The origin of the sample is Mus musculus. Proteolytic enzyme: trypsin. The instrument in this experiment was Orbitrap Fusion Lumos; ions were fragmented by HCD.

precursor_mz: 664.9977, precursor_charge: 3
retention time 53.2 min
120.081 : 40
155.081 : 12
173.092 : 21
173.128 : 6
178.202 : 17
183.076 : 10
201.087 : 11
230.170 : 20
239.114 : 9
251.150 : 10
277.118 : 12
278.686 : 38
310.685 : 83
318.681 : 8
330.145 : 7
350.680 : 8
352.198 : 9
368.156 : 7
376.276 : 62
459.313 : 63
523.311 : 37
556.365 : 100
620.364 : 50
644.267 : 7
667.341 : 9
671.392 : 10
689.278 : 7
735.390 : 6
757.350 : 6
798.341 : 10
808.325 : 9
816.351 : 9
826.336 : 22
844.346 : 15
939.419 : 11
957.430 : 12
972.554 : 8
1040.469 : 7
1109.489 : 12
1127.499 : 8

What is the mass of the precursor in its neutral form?
1991.971 Da, from (m/z − 1.00728) × 3.

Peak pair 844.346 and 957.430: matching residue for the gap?
Observed difference: 113.084. Matching residue: leucine or isoleucine (L/I). Residue mass: 113.084.

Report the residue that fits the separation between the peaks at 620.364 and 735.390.
Between the peaks lies a gap of 115.026, matching aspartate (D), for which the residue mass is 115.027.

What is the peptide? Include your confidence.
#1 EAFEETHLTSLDPM(+15.99)K(+229.16) - near certain, 99%

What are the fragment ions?
120.08: Imm-F
173.09: a2
183.08: b2-H2O
201.09: b2
230.17: whole tag
239.11: int(TH)
251.15: int(HL)
277.12: int(FE)
278.69: y3-CH4SO++
310.69: y3++
330.15: b3-H2O
352.20: int(THL)
368.16: int(ETH)
376.28: y1
459.31: y2-CH4SO
523.31: y2
556.37: y3-CH4SO
620.36: y3
671.39: y4-CH4SO
689.28: b6-H2O
735.39: y4
816.35: a7
826.34: b7-H2O
844.35: b7
939.42: b8-H2O
957.43: b8
972.55: y7-CH4SO
1040.47: b9-H2O
1127.50: b10-H2O